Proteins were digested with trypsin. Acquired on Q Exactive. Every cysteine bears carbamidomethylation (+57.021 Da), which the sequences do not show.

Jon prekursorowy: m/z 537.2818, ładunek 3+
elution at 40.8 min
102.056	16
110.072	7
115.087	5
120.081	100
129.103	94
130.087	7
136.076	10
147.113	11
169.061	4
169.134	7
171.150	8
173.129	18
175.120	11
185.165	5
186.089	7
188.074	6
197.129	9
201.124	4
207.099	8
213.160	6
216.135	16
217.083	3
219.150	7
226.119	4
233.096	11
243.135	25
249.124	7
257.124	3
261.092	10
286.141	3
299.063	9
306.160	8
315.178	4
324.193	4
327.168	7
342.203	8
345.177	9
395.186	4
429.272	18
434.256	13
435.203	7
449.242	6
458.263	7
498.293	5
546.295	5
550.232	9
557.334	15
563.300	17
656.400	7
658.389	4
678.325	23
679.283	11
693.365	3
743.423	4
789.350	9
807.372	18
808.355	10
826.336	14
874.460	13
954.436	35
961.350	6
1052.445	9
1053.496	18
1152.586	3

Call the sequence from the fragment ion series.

The precursor ion at m/z 537.2818 carries charge 3+, so its neutral mass is 1608.824 Da.

y ladder, starting at 19.018 for water plus a proton, read from the C-terminus:
y1 147.113: +128.095 = K
y3 434.256: +287.143 = a gap that may be M + R, or T + W (this step gives no order)
y4 563.300: +129.044 = E
y5 678.325: +115.025 = D
y6 807.372: +129.047 = E
y7 954.436: +147.064 = F
y8 1053.496: +99.060 = V
Spacing between the final y ion and MH+: 556.33 = an unassigned stretch

b ions, from the N-terminus, starting at a proton (1.007):
b2 216.135: +215.128 = a gap that may be K + S (this step gives no order)
b3 345.177: +129.042 = E
b4 458.263: +113.086 = L/I
b5 557.334: +99.071 = V
b6 656.400: +99.066 = V

The steps fix [215.128]ELVVFEDE[287.143]K, where a mass stands for residues that they leave open. Read L as L or I.

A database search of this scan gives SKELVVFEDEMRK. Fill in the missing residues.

215.128: SK, 215.127 by calculation
287.143: MR, 287.142 by calculation
The peptide's calculated mass is 1608.818 Da.

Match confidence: 99%
Peak labels: 120.081: immonium F, 129.103: y1-H2O, 954.436: y7, 243.135: internal-EL, 678.325: y5, 1053.496: y8, 807.372: y6, 563.300: y4, 216.135: b2, 102.056: immonium E, 557.334: b5, 434.256: y3, 147.113: y1, 233.096: internal-EM-CO, 261.092: internal-EM, 789.350: y6-H2O, 345.177: b3, 342.203: internal-ELV, 458.263: b4, 327.168: b3-H2O, 656.400: b6, 130.087: y1-NH3, 213.160: internal-LV, 185.165: internal-LV-CO, 324.193: internal-ELV-H2O, 395.186: y6-H2O(2+), 1152.586: y9